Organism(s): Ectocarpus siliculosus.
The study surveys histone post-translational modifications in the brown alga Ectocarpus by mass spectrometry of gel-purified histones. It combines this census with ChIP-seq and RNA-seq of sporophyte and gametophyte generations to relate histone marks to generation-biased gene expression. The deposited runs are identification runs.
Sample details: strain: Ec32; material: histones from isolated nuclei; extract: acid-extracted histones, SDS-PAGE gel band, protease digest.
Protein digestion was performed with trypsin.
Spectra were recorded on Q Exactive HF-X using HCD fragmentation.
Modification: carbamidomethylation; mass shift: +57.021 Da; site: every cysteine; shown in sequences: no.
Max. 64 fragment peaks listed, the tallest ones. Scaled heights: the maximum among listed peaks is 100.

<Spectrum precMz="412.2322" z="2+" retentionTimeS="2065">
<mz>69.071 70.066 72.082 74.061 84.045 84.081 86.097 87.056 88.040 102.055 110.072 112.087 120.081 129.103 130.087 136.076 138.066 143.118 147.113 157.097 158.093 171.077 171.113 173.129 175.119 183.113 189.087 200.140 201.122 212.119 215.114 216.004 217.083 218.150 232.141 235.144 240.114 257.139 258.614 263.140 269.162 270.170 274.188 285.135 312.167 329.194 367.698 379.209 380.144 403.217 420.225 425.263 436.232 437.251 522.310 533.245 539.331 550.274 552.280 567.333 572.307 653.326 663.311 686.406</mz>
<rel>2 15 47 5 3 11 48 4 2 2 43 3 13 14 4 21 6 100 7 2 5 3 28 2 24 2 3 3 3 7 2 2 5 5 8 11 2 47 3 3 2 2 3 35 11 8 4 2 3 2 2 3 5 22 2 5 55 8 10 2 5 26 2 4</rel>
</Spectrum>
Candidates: {"HFPLPGR": 0.99}
Modifications: none
Molecular formula: C39H58N12O8
Mass error: -0.3 ppm
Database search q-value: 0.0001
Organism: Ectocarpus siliculosus
Measured neutral mass: 822.450 Da
Residues the ladder does not order: P3-L4
Labelled peaks: P immonium 70.066, L/I immonium 86.097, H immonium 110.072, R-NH3 immonium 112.087, F immonium 120.081, y1-NH3 158.093, y1 175.119, y2-NH3 215.114, y2 232.141, a2 257.139, y5²⁺ 270.170, b2 285.135, y3-NH3 312.167, y3 329.194, y5-NH3 522.310, y5 539.331, y6 686.406